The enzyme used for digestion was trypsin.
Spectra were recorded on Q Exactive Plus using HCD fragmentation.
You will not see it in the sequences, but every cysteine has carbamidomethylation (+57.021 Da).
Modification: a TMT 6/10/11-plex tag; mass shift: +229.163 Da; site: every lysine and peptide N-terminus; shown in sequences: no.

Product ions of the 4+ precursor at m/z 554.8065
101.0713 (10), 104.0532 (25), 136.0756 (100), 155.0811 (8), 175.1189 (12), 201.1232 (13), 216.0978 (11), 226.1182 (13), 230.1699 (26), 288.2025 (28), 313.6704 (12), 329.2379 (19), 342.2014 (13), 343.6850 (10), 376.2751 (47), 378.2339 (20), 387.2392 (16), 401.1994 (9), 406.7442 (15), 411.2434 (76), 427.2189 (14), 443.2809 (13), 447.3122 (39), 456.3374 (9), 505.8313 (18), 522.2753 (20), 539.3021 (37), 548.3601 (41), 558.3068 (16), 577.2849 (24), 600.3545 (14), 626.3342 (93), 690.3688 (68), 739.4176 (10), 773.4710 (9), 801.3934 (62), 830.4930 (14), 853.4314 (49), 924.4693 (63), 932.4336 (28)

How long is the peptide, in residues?
It has 16 residues.

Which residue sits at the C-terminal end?
That is lysine (K).

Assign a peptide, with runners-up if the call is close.
1. VNDQDMILDIGPQTAK: 99%

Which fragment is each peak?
{"y1": 376.2751, "y2": 447.3122, "y3": 548.3601, "y5": 773.4710, "y5^2": 387.2392, "y6": 830.4930, "b1": 329.2379, "b2": 443.2809, "b3": 558.3068, "b5": 801.3934, "b6": 932.4336, "y5-H2O^2": 378.2339, "y6-H2O^2": 406.7442, "int. ILD": 342.2014, "Q immonium": 101.0713, "M immonium": 104.0532, "cleaved tag": 230.1699}

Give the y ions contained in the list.
y1, y2, y3, y5 and y6.

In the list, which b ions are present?
b1, b2, b3, b5 and b6.

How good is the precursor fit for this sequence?
The calculated value is m/z 554.8054, and the resulting error is +2.0 ppm.